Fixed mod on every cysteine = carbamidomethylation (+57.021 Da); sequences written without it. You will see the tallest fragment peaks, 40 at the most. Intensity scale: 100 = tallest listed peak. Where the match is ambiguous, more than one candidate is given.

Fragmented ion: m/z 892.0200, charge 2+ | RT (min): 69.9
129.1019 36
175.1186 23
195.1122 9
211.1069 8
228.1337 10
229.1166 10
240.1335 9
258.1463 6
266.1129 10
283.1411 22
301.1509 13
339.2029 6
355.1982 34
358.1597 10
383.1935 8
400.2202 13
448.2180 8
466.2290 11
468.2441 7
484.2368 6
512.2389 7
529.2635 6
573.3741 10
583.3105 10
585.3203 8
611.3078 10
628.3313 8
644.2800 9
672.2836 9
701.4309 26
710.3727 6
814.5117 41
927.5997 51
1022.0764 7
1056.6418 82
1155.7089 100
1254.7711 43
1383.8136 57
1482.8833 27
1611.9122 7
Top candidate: [Carbamyl]-KEVEVVEIIQATIIR
Reliability: firm, 99%
Modified residues: carbamylation on the N-terminus; Precursor error: +0.2 ppm; Precursor neutral mass: 1782.025 Da
Fragment ions:
175.1186: y1
211.1069: internal-EV-H2O
229.1166: internal-EV
283.1411: b2-H2O
301.1509: b2
358.1597: internal-EVE
383.1935: b3-NH3
400.2202: b3
512.2389: b4-NH3
529.2635: b4
573.3741: y5
611.3078: b5-NH3
628.3313: b5
701.4309: y6
710.3727: b6-NH3
814.5117: y7
927.5997: y8
1056.6418: y9
1155.7089: y10
1254.7711: y11
1383.8136: y12
1482.8833: y13
1611.9122: y14

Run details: The sample comes from Homo sapiens. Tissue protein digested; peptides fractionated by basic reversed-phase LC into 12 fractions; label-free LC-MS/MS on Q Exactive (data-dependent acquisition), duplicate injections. Conditions of this sample: material: lung tissue; clinical group: lung squamous cell carcinoma tumor; method: label-free LC-MS/MS, Q Exactive, basic reversed-phase fractionation; fraction: bRPLC fraction 07. The enzyme used for digestion was trypsin. Precursor fragmentation: HCD.